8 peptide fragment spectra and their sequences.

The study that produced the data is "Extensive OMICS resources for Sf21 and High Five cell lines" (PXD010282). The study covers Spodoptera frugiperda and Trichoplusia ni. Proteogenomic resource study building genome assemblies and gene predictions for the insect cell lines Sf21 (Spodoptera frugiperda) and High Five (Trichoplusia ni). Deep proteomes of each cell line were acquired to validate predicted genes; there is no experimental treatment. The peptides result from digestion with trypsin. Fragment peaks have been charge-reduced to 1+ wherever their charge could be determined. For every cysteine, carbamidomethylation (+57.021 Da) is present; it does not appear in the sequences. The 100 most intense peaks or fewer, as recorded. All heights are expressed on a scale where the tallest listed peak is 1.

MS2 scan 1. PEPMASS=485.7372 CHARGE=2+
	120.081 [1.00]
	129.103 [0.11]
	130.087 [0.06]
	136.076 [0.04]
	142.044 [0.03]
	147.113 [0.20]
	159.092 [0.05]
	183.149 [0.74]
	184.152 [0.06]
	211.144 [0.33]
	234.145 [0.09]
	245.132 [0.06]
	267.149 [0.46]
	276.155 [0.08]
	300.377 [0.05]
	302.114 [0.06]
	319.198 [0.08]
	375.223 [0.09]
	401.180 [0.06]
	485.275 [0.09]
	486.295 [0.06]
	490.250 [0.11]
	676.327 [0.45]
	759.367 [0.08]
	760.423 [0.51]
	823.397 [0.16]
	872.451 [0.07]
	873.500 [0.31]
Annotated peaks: 120.081 [imm. F], 129.103 [y1-H2O], 130.087 [y1-NH3], 147.113 [y1], 159.092 [imm. W], 267.149 [a2], 276.155 [y2], 302.114 [internal WD], 375.223 [y3], 401.180 [internal WDV], 490.250 [y4], 676.327 [y5], 823.397 [y6]
Proposed sequence: FFWDVEK
Reliability: 0.99
Species: Trichoplusia ni

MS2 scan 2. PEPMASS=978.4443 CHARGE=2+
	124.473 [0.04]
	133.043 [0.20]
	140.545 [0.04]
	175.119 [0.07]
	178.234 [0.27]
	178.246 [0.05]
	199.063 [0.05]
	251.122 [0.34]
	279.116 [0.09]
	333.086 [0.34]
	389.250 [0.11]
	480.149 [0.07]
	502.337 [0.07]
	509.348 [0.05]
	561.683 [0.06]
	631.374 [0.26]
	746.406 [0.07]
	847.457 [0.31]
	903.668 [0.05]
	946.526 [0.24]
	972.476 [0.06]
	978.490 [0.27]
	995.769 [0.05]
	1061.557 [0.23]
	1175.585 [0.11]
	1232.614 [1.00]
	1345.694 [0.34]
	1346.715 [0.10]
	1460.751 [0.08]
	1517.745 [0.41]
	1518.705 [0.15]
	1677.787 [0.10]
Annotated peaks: 133.043 [imm. C(cam)], 175.119 [y1], 251.122 [a2], 279.116 [b2], 333.086 [internal CGD], 389.250 [y3], 502.337 [y4], 631.374 [y5], 746.406 [y6], 847.457 [y7], 946.526 [y8], 1061.557 [y9], 1175.585 [y10], 1232.614 [y11], 1345.694 [y12], 1460.751 [y13], 1517.745 [y14], 1677.787 [y15]
Proposed sequence: MFCGDLGNDVTDELLTR
Reliability: 0.99

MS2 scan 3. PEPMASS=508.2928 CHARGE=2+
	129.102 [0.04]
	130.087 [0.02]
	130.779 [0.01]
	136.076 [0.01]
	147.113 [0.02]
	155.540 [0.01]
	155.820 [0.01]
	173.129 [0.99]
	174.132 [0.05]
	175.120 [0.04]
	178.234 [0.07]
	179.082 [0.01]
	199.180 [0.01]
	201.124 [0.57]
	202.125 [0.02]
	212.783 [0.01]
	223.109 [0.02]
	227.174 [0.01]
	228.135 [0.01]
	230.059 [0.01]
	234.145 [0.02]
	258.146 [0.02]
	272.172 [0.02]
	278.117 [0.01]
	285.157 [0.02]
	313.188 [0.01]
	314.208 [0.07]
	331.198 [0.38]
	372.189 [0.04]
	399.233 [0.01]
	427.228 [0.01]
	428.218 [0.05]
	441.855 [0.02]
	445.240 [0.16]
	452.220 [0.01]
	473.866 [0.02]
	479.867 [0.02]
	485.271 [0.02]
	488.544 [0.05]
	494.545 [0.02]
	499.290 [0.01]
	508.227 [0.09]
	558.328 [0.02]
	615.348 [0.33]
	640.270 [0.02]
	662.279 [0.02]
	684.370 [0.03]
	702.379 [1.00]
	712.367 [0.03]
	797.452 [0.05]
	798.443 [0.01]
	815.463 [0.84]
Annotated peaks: 129.102 [y1-H2O], 130.087 [y1-NH3], 147.113 [y1], 173.129 [a2], 174.132 [a2 13C], 199.180 [internal LL-CO], 201.124 [b2], 202.125 [b2 13C], 227.174 [internal LL], 228.135 [internal IN], 234.145 [y2], 258.146 [internal LSG], 285.157 [internal GIN], 313.188 [y3-H2O], 314.208 [b3], 331.198 [y3], 372.189 [internal SGIN], 399.233 [y8-H2O++], 427.228 [y4-H2O], 428.218 [y4-NH3], 445.240 [y4], 499.290 [precursor-H2O++], 558.328 [y5], 615.348 [y6], 684.370 [y7-H2O], 702.379 [y7], 797.452 [y8-H2O], 798.443 [y8-NH3], 815.463 [y8]
Proposed sequence: SLLSGINPSK
Reliability: 0.99

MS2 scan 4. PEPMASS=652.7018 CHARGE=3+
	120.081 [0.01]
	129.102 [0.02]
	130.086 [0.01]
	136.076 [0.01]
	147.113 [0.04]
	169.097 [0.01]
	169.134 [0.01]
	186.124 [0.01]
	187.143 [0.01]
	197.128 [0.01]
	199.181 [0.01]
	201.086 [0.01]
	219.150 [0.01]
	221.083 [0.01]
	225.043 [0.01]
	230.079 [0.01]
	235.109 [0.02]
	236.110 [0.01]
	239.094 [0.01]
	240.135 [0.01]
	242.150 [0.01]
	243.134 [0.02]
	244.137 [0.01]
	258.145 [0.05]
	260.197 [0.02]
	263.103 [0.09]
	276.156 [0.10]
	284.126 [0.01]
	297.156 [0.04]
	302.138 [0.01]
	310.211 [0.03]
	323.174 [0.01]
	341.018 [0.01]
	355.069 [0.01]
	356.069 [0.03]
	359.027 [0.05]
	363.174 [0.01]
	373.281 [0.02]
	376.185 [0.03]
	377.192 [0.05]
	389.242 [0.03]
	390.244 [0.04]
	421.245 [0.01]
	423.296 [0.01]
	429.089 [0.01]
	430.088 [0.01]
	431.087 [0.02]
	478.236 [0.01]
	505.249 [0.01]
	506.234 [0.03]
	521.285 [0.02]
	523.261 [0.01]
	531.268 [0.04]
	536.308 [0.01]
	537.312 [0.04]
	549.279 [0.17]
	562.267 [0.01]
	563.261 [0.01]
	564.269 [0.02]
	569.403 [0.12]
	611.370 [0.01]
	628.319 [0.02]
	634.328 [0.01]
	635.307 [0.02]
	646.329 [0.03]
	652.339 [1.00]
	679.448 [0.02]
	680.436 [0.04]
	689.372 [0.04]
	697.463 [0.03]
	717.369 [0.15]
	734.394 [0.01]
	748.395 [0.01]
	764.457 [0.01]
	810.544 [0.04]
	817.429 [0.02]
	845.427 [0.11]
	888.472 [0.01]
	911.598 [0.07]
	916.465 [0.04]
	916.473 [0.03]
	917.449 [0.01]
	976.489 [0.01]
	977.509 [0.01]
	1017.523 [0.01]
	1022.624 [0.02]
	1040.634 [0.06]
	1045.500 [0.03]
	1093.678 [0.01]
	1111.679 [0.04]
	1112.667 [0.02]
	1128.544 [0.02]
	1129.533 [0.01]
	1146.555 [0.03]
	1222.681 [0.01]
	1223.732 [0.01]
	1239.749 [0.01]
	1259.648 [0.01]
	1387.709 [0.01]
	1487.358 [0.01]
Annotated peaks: 120.081 [imm. F], 129.102 [y1-H2O], 130.086 [y1-NH3], 147.113 [y1], 169.097 [internal PA], 169.134 [internal PV-CO], 187.143 [y3++], 197.128 [internal PV], 201.086 [internal AE], 242.150 [internal LQ], 260.197 [y2], 284.126 [internal AET-H2O], 297.156 [internal PAQ], 302.138 [internal AET], 310.211 [internal PVL], 373.281 [y3], 423.296 [internal PVLI], 521.285 [a5], 523.261 [b10++], 531.268 [b5-H2O], 549.279 [b5], 569.403 [y5], 611.370 [y11-H2O++], 628.319 [b6-H2O], 646.329 [b6], 680.436 [y6-NH3], 689.372 [a7], 697.463 [y6], 717.369 [b7], 810.544 [y7], 817.429 [a8], 845.427 [b8], 888.472 [a9], 911.598 [y8], 916.465 [b9], 1022.624 [y9-H2O], 1040.634 [y9], 1045.500 [b10], 1093.678 [y10-H2O], 1111.679 [y10], 1128.544 [b11-H2O], 1129.533 [b11-NH3], 1146.555 [b11], 1239.749 [y11], 1259.648 [b12], 1387.709 [b13]
Proposed sequence: RSGFTPAQAETLQPVLIK
Reliability: 0.99
Species: Trichoplusia ni

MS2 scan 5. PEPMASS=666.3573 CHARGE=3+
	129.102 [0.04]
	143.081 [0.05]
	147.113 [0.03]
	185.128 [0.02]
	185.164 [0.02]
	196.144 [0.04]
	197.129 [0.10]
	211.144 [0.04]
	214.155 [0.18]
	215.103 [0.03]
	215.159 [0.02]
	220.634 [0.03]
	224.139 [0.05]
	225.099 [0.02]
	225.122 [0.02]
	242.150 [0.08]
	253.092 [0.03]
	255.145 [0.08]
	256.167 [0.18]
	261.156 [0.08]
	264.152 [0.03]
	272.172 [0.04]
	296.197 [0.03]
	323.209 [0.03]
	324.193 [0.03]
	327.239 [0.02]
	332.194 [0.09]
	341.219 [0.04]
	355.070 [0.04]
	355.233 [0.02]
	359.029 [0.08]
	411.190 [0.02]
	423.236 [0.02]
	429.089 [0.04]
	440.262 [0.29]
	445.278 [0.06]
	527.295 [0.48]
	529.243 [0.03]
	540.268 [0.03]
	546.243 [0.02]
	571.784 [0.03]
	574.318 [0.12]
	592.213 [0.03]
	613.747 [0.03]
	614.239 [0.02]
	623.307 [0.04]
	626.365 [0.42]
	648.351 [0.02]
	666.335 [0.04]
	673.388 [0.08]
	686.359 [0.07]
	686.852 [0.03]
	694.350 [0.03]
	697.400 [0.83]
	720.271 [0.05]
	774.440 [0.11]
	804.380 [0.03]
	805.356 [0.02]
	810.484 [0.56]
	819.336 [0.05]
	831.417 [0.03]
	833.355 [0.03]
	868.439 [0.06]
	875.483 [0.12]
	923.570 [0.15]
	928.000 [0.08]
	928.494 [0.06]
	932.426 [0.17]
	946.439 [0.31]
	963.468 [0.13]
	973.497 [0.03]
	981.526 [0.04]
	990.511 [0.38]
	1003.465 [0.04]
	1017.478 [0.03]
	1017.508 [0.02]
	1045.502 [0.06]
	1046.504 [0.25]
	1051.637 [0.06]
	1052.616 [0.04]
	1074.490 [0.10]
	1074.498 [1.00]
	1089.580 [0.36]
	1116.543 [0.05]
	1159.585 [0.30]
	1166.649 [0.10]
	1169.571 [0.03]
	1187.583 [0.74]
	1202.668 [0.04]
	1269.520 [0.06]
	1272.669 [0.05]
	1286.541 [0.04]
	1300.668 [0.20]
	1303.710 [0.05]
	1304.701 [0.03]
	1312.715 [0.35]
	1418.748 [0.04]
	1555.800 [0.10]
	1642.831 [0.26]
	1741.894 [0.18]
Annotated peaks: 143.081 [b2], 185.128 [internal AL], 214.155 [internal QL-CO], 215.159 [internal QL-CO 13C], 220.634 [y4++], 225.099 [internal SH], 242.150 [internal QL], 253.092 [internal HD], 255.145 [y2-NH3], 256.167 [b3], 264.152 [y5++], 272.172 [y2], 327.239 [a4], 355.233 [b4], 423.236 [y4-NH3], 440.262 [y4], 527.295 [y5], 529.243 [b10-NH3++], 626.365 [y6], 686.359 [b13++], 694.350 [b7], 697.400 [y7], 810.484 [y8], 831.417 [b8], 923.570 [y9], 928.000 [y17++], 928.494 [y17++ 13C], 946.439 [b9], 1046.504 [a10], 1051.637 [y10], 1074.498 [b10], 1159.585 [a11], 1166.649 [y11], 1169.571 [b11-H2O], 1187.583 [b11], 1272.669 [a12], 1300.668 [b12], 1303.710 [y12], 1418.748 [y13], 1555.800 [y14], 1642.831 [y15], 1741.894 [y16]
Proposed sequence: AALVSHDHDQLLAVSPAPR
Reliability: 0.99

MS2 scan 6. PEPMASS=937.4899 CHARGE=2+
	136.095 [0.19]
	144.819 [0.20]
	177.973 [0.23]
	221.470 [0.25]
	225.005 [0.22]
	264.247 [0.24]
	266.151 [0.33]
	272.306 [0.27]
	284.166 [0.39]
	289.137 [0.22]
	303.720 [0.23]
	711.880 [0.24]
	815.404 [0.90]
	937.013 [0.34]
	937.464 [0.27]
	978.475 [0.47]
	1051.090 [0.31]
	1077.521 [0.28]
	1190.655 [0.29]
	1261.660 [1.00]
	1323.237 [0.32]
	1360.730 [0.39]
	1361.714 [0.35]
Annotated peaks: 284.166 [y2], 815.404 [y7], 978.475 [y8], 1077.521 [y9], 1261.660 [y11], 1360.730 [y12]
Proposed sequence: TEPSVVAIVYPFTADHK
Reliability: 0.90
Species: Trichoplusia ni

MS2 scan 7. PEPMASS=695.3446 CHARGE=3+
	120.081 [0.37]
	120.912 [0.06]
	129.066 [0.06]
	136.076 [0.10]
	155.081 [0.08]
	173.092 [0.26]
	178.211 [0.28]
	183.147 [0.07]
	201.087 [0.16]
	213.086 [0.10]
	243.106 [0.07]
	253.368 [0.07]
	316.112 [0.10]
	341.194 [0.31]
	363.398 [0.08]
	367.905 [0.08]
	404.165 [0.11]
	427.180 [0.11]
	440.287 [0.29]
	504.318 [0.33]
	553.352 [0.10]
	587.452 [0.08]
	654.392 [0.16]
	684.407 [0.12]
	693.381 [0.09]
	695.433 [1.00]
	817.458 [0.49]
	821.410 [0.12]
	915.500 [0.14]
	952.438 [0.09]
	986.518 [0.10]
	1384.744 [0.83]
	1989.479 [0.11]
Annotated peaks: 136.076 [imm. Y], 173.092 [a2], 201.087 [b2], 213.086 [internal DP], 316.112 [b3], 341.194 [y3], 553.352 [y5], 654.392 [y6], 817.458 [y7], 1384.744 [y12]
Proposed sequence: AEDPDTAPEDLLYTVLHGK
Reliability: 0.90

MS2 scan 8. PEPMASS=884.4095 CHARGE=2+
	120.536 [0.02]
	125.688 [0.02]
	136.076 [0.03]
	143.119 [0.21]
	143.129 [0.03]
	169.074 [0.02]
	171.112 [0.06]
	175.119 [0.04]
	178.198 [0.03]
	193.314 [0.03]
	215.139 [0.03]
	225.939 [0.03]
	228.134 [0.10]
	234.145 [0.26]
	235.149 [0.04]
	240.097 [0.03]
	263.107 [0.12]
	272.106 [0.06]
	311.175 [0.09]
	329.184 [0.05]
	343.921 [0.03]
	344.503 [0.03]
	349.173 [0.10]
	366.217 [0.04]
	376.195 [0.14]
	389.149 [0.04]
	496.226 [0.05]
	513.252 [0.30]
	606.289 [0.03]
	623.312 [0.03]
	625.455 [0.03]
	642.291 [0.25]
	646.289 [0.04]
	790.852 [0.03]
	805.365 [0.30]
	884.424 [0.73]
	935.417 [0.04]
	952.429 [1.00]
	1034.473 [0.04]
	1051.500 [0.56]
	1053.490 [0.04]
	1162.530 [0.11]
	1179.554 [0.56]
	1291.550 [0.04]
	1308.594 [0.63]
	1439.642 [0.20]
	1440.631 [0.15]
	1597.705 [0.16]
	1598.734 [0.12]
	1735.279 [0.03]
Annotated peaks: 136.076 [imm. Y], 143.119 [a2], 171.112 [b2], 175.119 [y1], 228.134 [b3], 311.175 [b4-H2O], 329.184 [b4], 376.195 [y3], 389.149 [internal MEQ], 496.226 [y4-NH3], 513.252 [y4], 642.291 [y5], 646.289 [y10-NH3++], 790.852 [y13-NH3++], 805.365 [y6], 952.429 [y7], 1034.473 [y8-NH3], 1051.500 [y8], 1162.530 [y9-NH3], 1179.554 [y9], 1308.594 [y10], 1439.642 [y11], 1597.705 [y13]
Proposed sequence: AVGTMEQVFYEHSNR
Reliability: 0.99
Species: Trichoplusia ni